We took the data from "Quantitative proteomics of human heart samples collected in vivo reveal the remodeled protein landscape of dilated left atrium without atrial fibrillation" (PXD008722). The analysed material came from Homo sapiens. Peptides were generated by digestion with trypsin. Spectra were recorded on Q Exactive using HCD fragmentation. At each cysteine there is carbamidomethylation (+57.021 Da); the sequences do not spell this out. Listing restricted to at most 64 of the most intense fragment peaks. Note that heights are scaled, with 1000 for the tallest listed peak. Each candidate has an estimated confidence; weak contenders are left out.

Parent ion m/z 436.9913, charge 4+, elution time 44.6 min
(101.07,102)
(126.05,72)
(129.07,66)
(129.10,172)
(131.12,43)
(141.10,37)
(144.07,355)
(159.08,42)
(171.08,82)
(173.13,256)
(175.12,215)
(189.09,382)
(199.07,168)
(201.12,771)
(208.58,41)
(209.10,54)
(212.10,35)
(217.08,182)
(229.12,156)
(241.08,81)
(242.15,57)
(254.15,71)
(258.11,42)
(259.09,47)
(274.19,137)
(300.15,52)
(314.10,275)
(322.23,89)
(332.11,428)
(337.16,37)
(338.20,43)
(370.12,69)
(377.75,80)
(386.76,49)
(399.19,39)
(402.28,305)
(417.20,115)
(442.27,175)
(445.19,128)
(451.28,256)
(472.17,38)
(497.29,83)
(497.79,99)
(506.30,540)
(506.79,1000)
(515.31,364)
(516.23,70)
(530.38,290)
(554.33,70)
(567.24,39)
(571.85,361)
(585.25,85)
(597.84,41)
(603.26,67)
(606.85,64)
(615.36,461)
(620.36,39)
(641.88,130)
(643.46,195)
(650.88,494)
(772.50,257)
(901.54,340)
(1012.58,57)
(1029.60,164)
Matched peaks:
175.12,y(1) +R
274.19,y(2) +V
402.28,y(3) +K
530.38,y(4) +K
643.46,y(5) +L
322.23,y(5)^2+
772.50,y(6) +E
386.76,y(6)^2+
901.54,y(7) +E
451.28,y(7)^2+
1029.60,y(8) +Q
515.31,y(8)^2+
571.85,y(9)^2+ +L
615.36,y(10)^2+ +S
650.88,y(11)^2+ +A
217.08,b(2) +DT
332.11,b(3) +D
445.19,b(4) +I
516.23,b(5) +A
603.26,b(6) +S
377.75,y(6)-18^2+
442.27,y(7)-18^2+
1012.58,y(8)-17
506.30,y(8)-18^2+
506.79,y(8)-17^2+
606.85,y(10)-17^2+
641.88,y(11)-18^2+
199.07,b(2)-18
314.10,b(3)-18
585.25,b(6)-18
189.09,a(2)
417.20,a(4)
159.08,int. AS
173.13,int. SL-28
201.12,int. SL
229.12,int. DI
241.08,int. EE-18
242.15,int. LQ
258.11,int. QE
259.09,int. EE
300.15,int. DIA
101.07,imm Q
Possible identities:
* DTDIASLQEELKKVR (prob. 99%)
PTMs: none
Calculated mass: 1743.9367 Da
Mass error: -0.3 ppm
Taxon: Homo sapiens
Measured neutral mass: 1743.936 Da
Stretches of unproven order: D1-T2